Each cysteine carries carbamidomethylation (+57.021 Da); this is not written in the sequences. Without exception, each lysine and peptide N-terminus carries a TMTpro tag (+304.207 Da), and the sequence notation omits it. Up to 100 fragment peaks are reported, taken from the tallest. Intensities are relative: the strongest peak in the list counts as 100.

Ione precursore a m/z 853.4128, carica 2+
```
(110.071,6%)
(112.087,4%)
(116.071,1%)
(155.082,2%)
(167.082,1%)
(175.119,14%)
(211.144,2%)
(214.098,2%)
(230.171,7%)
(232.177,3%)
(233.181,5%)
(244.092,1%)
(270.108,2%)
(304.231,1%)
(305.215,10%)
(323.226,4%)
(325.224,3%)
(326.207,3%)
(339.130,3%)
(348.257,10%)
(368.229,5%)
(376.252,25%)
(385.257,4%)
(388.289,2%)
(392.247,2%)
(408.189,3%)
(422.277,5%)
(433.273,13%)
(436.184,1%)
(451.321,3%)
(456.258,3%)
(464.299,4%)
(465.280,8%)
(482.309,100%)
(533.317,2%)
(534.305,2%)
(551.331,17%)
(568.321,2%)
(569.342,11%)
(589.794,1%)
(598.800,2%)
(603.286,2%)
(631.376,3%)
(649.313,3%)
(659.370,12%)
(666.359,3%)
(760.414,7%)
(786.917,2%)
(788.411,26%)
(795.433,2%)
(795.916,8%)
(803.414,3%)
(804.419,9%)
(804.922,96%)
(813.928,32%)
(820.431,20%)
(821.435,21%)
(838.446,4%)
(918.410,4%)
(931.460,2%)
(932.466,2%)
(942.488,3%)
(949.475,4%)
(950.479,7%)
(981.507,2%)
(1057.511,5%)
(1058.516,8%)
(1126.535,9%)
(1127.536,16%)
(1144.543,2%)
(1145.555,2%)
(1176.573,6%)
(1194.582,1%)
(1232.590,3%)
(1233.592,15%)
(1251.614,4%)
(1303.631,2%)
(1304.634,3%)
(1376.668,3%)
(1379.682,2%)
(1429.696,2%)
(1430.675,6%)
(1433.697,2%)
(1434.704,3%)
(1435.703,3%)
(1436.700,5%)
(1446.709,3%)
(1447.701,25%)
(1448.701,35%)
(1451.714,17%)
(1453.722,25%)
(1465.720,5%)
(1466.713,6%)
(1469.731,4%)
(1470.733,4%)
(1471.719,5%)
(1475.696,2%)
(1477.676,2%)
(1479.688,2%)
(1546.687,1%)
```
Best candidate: AGPEEPGDS[+79.9663]PPLR, very strong
Modified residues: phosphorylation on S9; Chemical formula: C64[13C]7H114N17[15N]2O27P; Theoretical neutral mass: 1704.8045 Da; Precursor mass error: +3.9 ppm; Backbone bonds with an ion: 9 of 12; Protein match: Sterol regulatory element-binding protein cleavage-activating protein (SCAP, Q12770); Precursor neutral mass: 1704.811 Da; Order not shown by the fragments: P3-E4, P6-G7, P11-L12
Assignments:
  112.087 imm(R-NH3)
  175.119 y1
  270.108 internal PGD
  305.215 whole tag
  348.257 a1
  368.229 y3-NH3
  376.252 b1
  385.257 y3
  433.273 b2
  464.299 y4-H2O
  465.280 y4-NH3
  482.309 y4
  551.331 y5-H3PO4
  631.376 a4
  649.313 y5
  659.370 b4
  666.359 y6-H3PO4
  760.414 a5
  788.411 b5
  804.419 precursor-H3PO4++
  820.431 y8-H3PO4
  821.435 y8-H3PO4 13C
  918.410 y8
  942.488 b7
  949.475 y9-H3PO4
  1057.511 b8
  1126.535 b9-H3PO4
  1232.590 y12-H3PO4

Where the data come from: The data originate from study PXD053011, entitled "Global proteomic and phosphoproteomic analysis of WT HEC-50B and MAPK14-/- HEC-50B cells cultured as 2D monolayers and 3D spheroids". The material is from Homo sapiens. Sample details: strain: HEC-50B; material: cells; time: 12 days culture; extract: phosphopeptides (Fe-NTA enrichment); mixed conditions: wild type and MAPK14 knockout, 2D monolayer and 3D spheroid; fraction: 3. Enzyme: trypsin. Measured on Orbitrap Exploris 480 (HCD).